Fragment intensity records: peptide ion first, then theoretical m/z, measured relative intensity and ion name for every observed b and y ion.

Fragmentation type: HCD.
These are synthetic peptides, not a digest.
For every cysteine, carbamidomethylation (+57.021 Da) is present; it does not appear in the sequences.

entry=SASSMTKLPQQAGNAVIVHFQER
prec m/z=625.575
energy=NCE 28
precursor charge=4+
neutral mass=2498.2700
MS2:
159.076(862) <b2>; 175.119(133) <y1>; 246.108(197) <b3>;
358.677(132) <y5(2+)>; 408.212(97) <y6(2+)>; 432.220(66) <y3>;
452.234(59) <b9(2+)>; 464.754(97) <y7(2+)>; 514.288(129) <y8(2+)>;
549.806(73) <y9(2+)>; 565.297(416) <y15(3+)>; 579.289(207) <y4>;
580.292(123) <b11(2+)>; 602.992(142) <y16(3+)>; 606.828(133) <y10(2+)>;
635.339(608) <y11(2+)>; 645.690(198) <y17(3+)>; 670.857(438) <y12(2+)>;
679.373(545) <y18(3+)>; 716.347(312) <y5>; 723.053(445) <y19(3+)>;
734.886(250) <y13(2+)>; 752.064(399) <y20(3+)>; 775.727(170) <b22(3+)>;
781.074(999) <y21(3+)>; 806.408(211) <b8>; 815.416(311) <y6>;
847.442(788) <y15(2+)>; 903.984(195) <y16(2+)>; 928.500(340) <y7>;
1027.568(115) <y8>
//

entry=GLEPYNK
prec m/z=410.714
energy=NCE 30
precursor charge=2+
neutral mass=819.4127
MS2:
147.113(432) <y1>; 171.113(648) <b2>; 261.156(450) <y2>;
300.155(66) <b3>; 424.219(144) <y3>; 521.272(999) <y4>;
650.314(284) <y5>
//

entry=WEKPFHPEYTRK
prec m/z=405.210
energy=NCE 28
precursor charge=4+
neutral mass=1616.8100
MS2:
147.113(115) <y1>; 265.145(99) <y6(3+)>; 284.166(85) <y4(2+)>;
303.214(24) <y2>; 310.831(27) <y7(3+)>; 316.129(30) <b2>;
348.687(24) <y5(2+)>; 392.205(352) <y9(3+)>; 397.214(999) <y6(2+)>;
404.262(119) <y3>; 413.206(17) <b6(2+)>; 434.903(44) <y10(3+)>;
465.743(343) <y7(2+)>; 477.917(20) <y11(3+)>; 491.242(20) <b11(3+)>;
526.253(21) <b8(2+)>; 539.277(145) <y8(2+)>; 567.325(451) <y4>;
587.804(979) <y9(2+)>; 696.367(281) <y5>; 793.420(647) <y6>;
930.479(48) <y7>
//

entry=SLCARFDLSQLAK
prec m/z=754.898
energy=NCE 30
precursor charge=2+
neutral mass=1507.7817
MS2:
147.113(566) <y1>; 218.150(671) <y2>; 331.234(395) <y3>;
525.755(187) <b9(2+)>; 574.825(146) <y10(2+)>; 589.785(240) <b10(2+)>;
646.327(340) <b11(2+)>; 659.409(196) <y6>; 850.388(489) <b7>;
963.472(256) <b8>; 1050.504(326) <b9>; 1178.562(999) <b10>;
1291.646(598) <b11>; 1362.683(554) <b12>
//

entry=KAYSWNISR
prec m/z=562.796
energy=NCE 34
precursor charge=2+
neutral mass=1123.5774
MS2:
175.119(250) <y1>; 200.139(230) <b2>; 262.151(126) <y2>;
338.182(8) <y5(2+)>; 363.203(118) <b3>; 375.235(76) <y3>;
375.682(4) <b6(2+)>; 381.698(3) <y6(2+)>; 432.224(39) <b7(2+)>;
450.235(41) <b4>; 463.230(11) <y7(2+)>; 489.278(205) <y4>;
636.314(26) <b5>; 675.357(302) <y5>; 750.357(16) <b6>;
762.389(699) <y6>; 863.441(12) <b7>; 925.453(999) <y7>;
950.473(9) <b8>; 996.490(944) <y8>
//

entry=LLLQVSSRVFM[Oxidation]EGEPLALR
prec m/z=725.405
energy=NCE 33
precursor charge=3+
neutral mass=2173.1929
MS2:
175.119(199) <y1>; 227.175(999) <b2>; 285.192(141) <y5(2+)>;
288.203(33) <y2>; 340.259(134) <b3>; 359.240(56) <y3>;
449.279(31) <b8(2+)>; 468.318(68) <b4>; 472.324(26) <y4>;
516.263(19) <y9(2+)>; 569.377(480) <y5>; 698.420(61) <y6>;
717.382(57) <y12(2+)>; 738.898(71) <b13(2+)>; 755.441(173) <y7>;
760.898(107) <y13(2+)>; 803.419(118) <b14(2+)>; 804.414(779) <y14(2+)>;
853.948(980) <y15(2+)>; 884.484(98) <y8>; 908.487(30) <b16(2+)>;
917.978(747) <y16(2+)>; 944.006(51) <b17(2+)>; 974.520(739) <y17(2+)>;
996.620(30) <b9>; 1031.062(60) <y18(2+)>
//

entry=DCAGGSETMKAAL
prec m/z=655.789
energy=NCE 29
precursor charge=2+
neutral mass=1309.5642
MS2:
132.102(256) <y1>; 203.139(238) <y2>; 274.176(39) <y3>;
276.065(999) <b2>; 347.102(292) <b3>; 402.271(303) <y4>;
404.123(95) <b4>; 454.231(21) <y9(2+)>; 461.145(78) <b5>;
518.261(25) <y11(2+)>; 519.205(74) <b10(2+)>; 533.312(154) <y5>;
548.177(45) <b6>; 554.724(208) <b11(2+)>; 598.276(32) <y12(2+)>;
634.359(186) <y6>; 763.402(145) <y7>; 778.267(36) <b8>;
850.434(134) <y8>; 907.455(176) <y9>; 909.308(86) <b9>;
964.477(609) <y10>; 1035.514(452) <y11>; 1037.403(31) <b10>;
1108.440(167) <b11>; 1179.477(69) <b12>
//

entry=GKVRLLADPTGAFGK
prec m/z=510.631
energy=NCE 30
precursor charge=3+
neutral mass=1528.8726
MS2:
147.113(96) <y1>; 186.124(196) <b2>; 204.134(182) <y2>;
221.150(22) <b4(2+)>; 277.692(46) <b5(2+)>; 285.192(35) <b3>;
334.234(232) <b6(2+)>; 339.184(999) <y7(2+)>; 351.203(191) <y3>;
369.753(159) <b7(2+)>; 396.698(69) <y8(2+)>; 422.240(58) <y4>;
427.266(893) <b8(2+)>; 441.293(44) <b4>; 475.793(89) <b9(2+)>;
479.261(456) <y5>; 526.317(51) <b10(2+)>; 554.377(73) <b5>;
554.827(43) <b11(2+)>; 580.309(413) <y6>; 590.346(37) <b12(2+)>;
623.351(62) <y12(2+)>; 663.880(67) <b13(2+)>; 667.461(115) <b6>;
672.885(435) <y13(2+)>; 677.362(923) <y7>; 736.933(8) <y14(2+)>;
738.498(225) <b7>; 792.389(129) <y8>; 853.525(628) <b8>;
863.426(86) <y9>; 976.510(6) <y10>; 1179.684(6) <b12>
//

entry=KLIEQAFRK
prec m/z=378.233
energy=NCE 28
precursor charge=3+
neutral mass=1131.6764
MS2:
147.113(75) <y1>; 225.645(73) <y3(2+)>; 242.186(61) <b2>;
242.660(16) <b4(2+)>; 261.163(96) <y4(2+)>; 303.214(153) <y2>;
325.193(63) <y5(2+)>; 355.270(210) <b3>; 389.714(184) <y6(2+)>;
446.256(586) <y7(2+)>; 450.282(763) <y3>; 484.313(336) <b4>;
493.793(40) <b8(2+)>; 502.798(647) <y8(2+)>; 521.319(999) <y4>;
612.372(77) <b5>; 649.378(575) <y5>; 778.421(974) <y6>;
891.505(106) <y7>
//

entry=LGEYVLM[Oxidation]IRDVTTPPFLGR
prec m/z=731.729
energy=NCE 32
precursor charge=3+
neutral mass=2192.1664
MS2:
171.113(677) <b2>; 175.119(321) <y1>; 232.140(36) <y2>;
295.176(102) <y5(2+)>; 300.155(719) <b3>; 343.703(606) <y6(2+)>;
463.219(203) <b4>; 492.293(52) <y4>; 562.287(72) <b5>;
589.346(359) <y5>; 603.813(46) <b10(2+)>; 629.849(142) <y11(2+)>;
653.347(76) <b11(2+)>; 675.371(67) <b6>; 686.391(999) <y12(2+)>;
686.398(999) <y6>; 759.909(240) <y13(2+)>; 787.446(188) <y7>;
816.451(875) <y14(2+)>; 822.407(76) <b7>; 865.985(574) <y15(2+)>;
888.494(222) <y8>; 935.491(72) <b8>; 947.516(548) <y16(2+)>;
1012.038(160) <y17(2+)>; 1040.548(659) <y18(2+)>
//